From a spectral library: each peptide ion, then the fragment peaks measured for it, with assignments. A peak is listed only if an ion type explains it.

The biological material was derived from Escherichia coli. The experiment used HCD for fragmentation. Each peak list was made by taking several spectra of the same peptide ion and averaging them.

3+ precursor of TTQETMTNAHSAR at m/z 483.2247
* (988.465,48) "y_9"
* (887.415,39) "y_8"
* (756.375,100) "y_7"
* (739.354,17) "y_7-NH3"
* (655.327,73) "y_6"
* (638.300,11) "y_6-NH3"
* (614.776,29) "y_11-NH3^2+"
* (614.282,27) "y_11-H2O^2+"
* (550.254,17) "y_10-H2O^2+"
* (541.287,50) "y_5"
* (494.737,25) "y_9^2+"
* (470.247,86) "y_4"
* (453.223,10) "y_4-NH3"
* (444.211,26) "y_8^2+"
* (435.208,13) "y_8-H2O^2+"
* (378.692,53) "y_7^2+"
* (370.179,14) "y_7-NH3^2+"
* (369.688,12) "y_7-H2O^2+"
* (333.188,83) "y_3"
* (328.165,14) "y_6^2+"
* (313.152,10) "b_3-H2O"
* (271.146,10) "y_5^2+"
* (258.108,15) "QE internal"
* (246.157,15) "y_2"
* (240.098,21) "QE-H2O internal"
* (235.627,22) "y_4^2+"
* (231.098,10) "ET internal"
* (230.114,33) "TQ internal"
* (225.098,17) "HS internal"
* (216.099,11) "TN internal"
* (213.087,27) "ET-H2O internal"
* (212.103,29) "TQ-H2O internal"
* (203.103,85) "b_2"
* (185.092,38) "b_2-H2O"
* (175.121,28) "y_1"
* (175.105,64) "a_2"
* (159.077,24) "SA internal"
* (158.093,12) "y_1-NH3"
* (141.066,17) "SA-H2O internal"
* (131.081,19) "SA-CO internal"
Reliability: almost certain, 99%